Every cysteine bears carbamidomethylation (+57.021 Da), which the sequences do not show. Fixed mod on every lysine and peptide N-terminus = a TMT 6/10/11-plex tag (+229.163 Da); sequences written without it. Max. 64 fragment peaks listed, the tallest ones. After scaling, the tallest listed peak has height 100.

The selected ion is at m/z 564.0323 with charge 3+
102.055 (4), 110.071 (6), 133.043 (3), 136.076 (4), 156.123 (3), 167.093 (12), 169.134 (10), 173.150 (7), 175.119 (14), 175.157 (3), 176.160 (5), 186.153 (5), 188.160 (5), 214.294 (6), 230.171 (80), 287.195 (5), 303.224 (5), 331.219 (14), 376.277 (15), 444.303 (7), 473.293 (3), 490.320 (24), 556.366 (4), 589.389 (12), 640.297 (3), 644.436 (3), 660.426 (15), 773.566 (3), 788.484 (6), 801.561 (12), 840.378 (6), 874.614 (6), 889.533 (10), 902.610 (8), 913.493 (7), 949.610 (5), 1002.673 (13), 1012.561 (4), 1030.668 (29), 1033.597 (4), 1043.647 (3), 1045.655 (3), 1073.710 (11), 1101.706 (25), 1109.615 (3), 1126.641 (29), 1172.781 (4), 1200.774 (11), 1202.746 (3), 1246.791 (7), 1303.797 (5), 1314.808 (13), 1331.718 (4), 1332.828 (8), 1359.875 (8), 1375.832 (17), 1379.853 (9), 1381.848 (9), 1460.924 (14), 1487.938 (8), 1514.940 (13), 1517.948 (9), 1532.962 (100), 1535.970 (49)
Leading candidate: TLKTQAVNK
Probability correct: 99%
Mods: only the fixed ones; Precursor error: -0.4 ppm; Matched intensity: 45%; Bonds covered: 8 of 8; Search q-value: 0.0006; Residues whose order the peaks leave open: none
Annotation:
102.055 4 ?
110.071 6 ?
133.043 3 ?
136.076 4 ?
156.123 3 ?
167.093 12 ?
169.134 10 ?
173.150 7 ?
175.119 14 ?
175.157 3 ?
176.160 5 ?
186.153 5 ?
188.160 5 ?
214.294 6 ?
230.171 80 intact tag
287.195 5 ?
303.224 5 a1
331.219 14 b1
376.277 15 y1
444.303 7 b2
473.293 3 y2-17
490.320 24 y2
556.366 4 ?
589.389 12 y3
640.297 3 ?
644.436 3 ?
660.426 15 y4
773.566 3 a3
788.484 6 y5
801.561 12 b3
840.378 6 ?
874.614 6 a4
889.533 10 y6
902.610 8 b4
913.493 7 ?
949.610 5 ?
1002.673 13 a5
1012.561 4 ?
1030.668 29 b5
1033.597 4 ?
1043.647 3 ?
1045.655 3 ?
1073.710 11 a6
1101.706 25 b6
1109.615 3 ?
1126.641 29 ?
1172.781 4 a7
1200.774 11 b7
1202.746 3 ?
1246.791 7 y7
1303.797 5 ?
1314.808 13 b8
1331.718 4 ?
1332.828 8 ?
1359.875 8 y8
1375.832 17 ?
1379.853 9 ?
1381.848 9 ?
1460.924 14 ?
1487.938 8 ?
1514.940 13 ?
1517.948 9 ?
1532.962 100 ?
1535.970 49 ?

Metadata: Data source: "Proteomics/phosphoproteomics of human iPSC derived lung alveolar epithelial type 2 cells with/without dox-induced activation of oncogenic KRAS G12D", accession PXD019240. This one is from Homo sapiens. Experimental condition: strain: iPSC line with NKX2-1 GFP and SFTPC tdTomato reporters; material: iPSC-derived alveolar epithelial type 2 cells; genotype: doxycycline-inducible KRAS G12D in AAVS1; extract: whole proteome; tmt mix: doxycycline vs vehicle. The protein sample was treated with trypsin for digestion. Note that the instrument was Q Exactive HF-X. These are deconvoluted peaks, so an ion of higher charge, the precursor included, can appear at its 1+ m/z.